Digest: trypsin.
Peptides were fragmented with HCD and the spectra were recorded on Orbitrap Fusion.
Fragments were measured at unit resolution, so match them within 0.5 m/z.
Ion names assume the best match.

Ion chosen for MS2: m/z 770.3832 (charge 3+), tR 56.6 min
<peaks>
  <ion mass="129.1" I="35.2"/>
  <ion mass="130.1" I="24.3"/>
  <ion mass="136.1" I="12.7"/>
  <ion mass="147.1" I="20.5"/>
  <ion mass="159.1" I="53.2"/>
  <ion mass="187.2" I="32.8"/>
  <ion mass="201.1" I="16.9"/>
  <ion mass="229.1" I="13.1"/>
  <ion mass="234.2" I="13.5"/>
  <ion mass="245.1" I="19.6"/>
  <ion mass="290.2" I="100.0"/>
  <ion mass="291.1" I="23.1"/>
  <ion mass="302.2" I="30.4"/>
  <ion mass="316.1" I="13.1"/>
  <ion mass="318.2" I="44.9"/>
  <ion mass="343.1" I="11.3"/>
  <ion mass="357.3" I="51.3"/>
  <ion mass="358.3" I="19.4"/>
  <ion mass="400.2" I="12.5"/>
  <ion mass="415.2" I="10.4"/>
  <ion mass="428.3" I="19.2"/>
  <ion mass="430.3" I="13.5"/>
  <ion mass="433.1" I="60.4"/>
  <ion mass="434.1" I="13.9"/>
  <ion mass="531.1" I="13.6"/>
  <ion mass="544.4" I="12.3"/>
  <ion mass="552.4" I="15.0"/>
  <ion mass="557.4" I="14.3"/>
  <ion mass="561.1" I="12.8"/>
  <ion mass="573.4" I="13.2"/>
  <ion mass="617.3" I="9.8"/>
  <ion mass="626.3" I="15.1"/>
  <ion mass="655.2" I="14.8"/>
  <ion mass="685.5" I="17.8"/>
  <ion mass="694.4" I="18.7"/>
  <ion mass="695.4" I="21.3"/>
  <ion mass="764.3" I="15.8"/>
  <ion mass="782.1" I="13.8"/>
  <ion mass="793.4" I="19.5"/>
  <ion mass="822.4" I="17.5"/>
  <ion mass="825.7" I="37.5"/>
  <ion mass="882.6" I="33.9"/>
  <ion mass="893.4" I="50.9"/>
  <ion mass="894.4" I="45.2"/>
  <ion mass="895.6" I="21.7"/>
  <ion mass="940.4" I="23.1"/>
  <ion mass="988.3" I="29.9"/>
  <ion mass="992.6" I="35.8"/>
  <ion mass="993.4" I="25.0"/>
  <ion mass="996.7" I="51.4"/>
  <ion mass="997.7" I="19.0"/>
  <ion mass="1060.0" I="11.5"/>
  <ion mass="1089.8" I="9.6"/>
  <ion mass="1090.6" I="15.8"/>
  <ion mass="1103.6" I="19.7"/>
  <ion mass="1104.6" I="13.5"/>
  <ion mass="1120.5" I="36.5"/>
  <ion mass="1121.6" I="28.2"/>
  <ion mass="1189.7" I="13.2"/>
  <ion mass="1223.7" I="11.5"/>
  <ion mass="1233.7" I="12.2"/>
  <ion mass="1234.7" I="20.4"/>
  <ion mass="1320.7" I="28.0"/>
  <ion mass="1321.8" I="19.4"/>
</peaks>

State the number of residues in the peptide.
The peptide has 20 residues.

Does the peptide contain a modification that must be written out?
No, none to report.

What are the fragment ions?
| m/z | ion |
|---|---|
| 147.1 | y1 |
| 357.3 | y3 |
| 428.3 | y4 |
| 557.4 | y5 |
| 694.4 | y6 |
| 822.4 | y7 |
| 893.4 | y8 |
| 992.6 | y9 |
| 1120.5 | y10 |
| 561.1 | y10(2+) |
| 1233.7 | y11 |
| 617.3 | y11(2+) |
| 1320.7 | y12 |
| 782.1 | y14(2+) |
| 825.7 | y15(2+) |
| 882.6 | y16(2+) |
| 996.7 | y18(2+) |
| 1089.8 | y19(2+) |
| 318.2 | b2 |
| 433.1 | b3 |
| 129.1 | y1-18 |
| 1103.6 | y10-17 |
| 290.2 | a2 |
| 159.1 | imm. W |
| 434.1 | b3 M+1 |
| 993.4 | y9 M+1 |
| 1104.6 | y10-17 M+1 |
| 1121.6 | y10 M+1 |
| 1321.8 | y12 M+1 |

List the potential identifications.
MWDLNSNQSIQVAQHEAPIK
Confidence in the match: 99%

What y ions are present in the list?
y1, y3, y4, y5, y6, y7, y8, y9, y10, y11, y12, y14, y15, y16, y18 and y19.

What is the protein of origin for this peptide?
Rae1 protein homolog (XELAEV_18043499mg, A0A974H2F2), residues 112 to 131.

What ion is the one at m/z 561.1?
That peak, m/z 561.1, is y10(2+): the last 10 residues (QVAQHEAPIK), charge 2+.